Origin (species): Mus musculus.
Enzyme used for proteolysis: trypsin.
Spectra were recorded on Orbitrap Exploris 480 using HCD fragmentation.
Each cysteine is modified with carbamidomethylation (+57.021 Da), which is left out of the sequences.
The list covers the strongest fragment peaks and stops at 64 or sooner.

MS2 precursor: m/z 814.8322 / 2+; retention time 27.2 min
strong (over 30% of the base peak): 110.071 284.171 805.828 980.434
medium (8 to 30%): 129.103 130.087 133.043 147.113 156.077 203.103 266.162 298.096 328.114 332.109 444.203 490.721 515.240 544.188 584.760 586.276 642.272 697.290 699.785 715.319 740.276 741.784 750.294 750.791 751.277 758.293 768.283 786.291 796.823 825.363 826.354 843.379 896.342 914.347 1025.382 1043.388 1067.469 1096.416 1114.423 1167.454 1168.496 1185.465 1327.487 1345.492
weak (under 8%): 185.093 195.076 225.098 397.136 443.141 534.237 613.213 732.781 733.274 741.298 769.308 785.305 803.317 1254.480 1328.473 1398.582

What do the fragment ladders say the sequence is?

Precursor record: m/z 814.8322 | charge 2+ | neutral mass 1627.650 Da.

From a start of water plus a proton (19.018), the y ions read from the C-terminal end:
y1 147.113: +128.095 = K
y2 284.171: +137.058 = H
y3 444.203: +160.032 = C(+57.02)
y4 515.240: +71.037 = A
y5 586.276: +71.036 = A
y6 715.319: +129.043 = E
y7 843.379: +128.060 = Q
y8 980.434: +137.055 = H
y9 1067.469: +87.035 = S
y ion 1398.582: +331.113 = a gap, left open
How far from the last y ion to MH+? 230.08 = a mass that would fit E + T

b-ion ladder, read starting at the N-terminus, from a single proton (1.007):
b ion 786.291: +785.284 = a gap, left open
b ion 914.347: +128.056 = Q
b ion 1043.388: +129.041 = E
b ion 1114.423: +71.035 = A
b ion 1185.465: +71.042 = A
b ion 1345.492: +160.027 = C(+57.02)
Last b -> MH+ - H2O (whole peptide): 265.15 = a mass that would fit H + K

Partial sequence: (230.08 Da)(331.113 Da)SHQEAACHK.

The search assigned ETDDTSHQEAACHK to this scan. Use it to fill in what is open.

The gap of 230.08 is ET, calculated 230.090.
The gap of 331.113 is DDT, calculated 331.102.
The peptide's calculated mass is 1627.653 Da.

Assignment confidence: almost certain, 99%
Ions assigned:
110.07: immonium H
129.10: y1-18
130.09: y1-17
133.04: immonium C(cam)
147.11: y1
203.10: a2
225.10: int. SH
266.16: y2-18
284.17: y2
298.10: int. CH
328.11: b3-18
332.11: int. TDD
443.14: b4-18
444.20: y3
490.72: y8^2
515.24: y4
534.24: y9^2
544.19: b5-18
584.76: y10^2
586.28: y5
642.27: y11^2
699.79: y12^2
715.32: y6
732.78: b13-18^2
733.27: b13-17^2
741.30: y13-18^2
741.78: b13^2
758.29: a7
768.28: b7-18
786.29: b7
805.83: prec-18^2
825.36: y7-18
826.35: y7-17
843.38: y7
896.34: b8-18
914.35: b8
980.43: y8
1025.38: b9-18
1043.39: b9
1067.47: y9
1096.42: b10-18
1114.42: b10
1167.45: b11-18
1185.47: b11
1327.49: b12-18
1328.47: b12-17
1345.49: b12
1398.58: y12